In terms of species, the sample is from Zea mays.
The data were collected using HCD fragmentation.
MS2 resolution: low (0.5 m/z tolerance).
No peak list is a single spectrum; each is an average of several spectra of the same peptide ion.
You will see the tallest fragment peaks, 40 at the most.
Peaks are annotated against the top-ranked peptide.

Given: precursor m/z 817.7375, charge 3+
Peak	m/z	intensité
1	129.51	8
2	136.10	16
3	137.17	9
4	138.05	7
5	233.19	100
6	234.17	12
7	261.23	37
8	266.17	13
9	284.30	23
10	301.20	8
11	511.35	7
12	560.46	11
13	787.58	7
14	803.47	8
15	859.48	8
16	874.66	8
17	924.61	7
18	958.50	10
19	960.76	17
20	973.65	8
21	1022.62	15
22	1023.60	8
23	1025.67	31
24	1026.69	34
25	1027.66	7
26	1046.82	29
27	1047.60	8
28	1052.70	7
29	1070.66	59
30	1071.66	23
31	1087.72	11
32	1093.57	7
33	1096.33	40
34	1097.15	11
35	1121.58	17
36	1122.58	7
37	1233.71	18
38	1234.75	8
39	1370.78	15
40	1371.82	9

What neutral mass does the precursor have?
2450.191 Da, found by subtracting 1.00728 from the m/z and multiplying the difference by 3.

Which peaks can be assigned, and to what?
{"136.10": "imm. Y", "233.19": "a2", "261.23": "b2", "266.17": "y2-H2O", "284.30": "y2", "560.46": "y4", "803.47": "y6", "874.66": "y14++", "960.76": "y16++", "973.65": "y8", "1046.82": "y18++", "1052.70": "y9-H2O", "1070.66": "y9", "1071.66": "y9 isotope", "1096.33": "y19++", "1233.71": "y10", "1234.75": "y10 isotope", "1370.78": "y11", "1371.82": "y11 isotope"}

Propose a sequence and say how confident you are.
FIVGDGDLTYHYPGIQDYIHK
Confidence in the match: confident

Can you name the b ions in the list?
b2.

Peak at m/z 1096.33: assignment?
The identity of the m/z 1096.33 peak is y19++: the last 19 residues (VGDGDLTYHYPGIQDYIHK), charge 2+.

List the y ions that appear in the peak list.
y2, y4, y6, y8, y9, y10, y11, y14, y16, y18 and y19.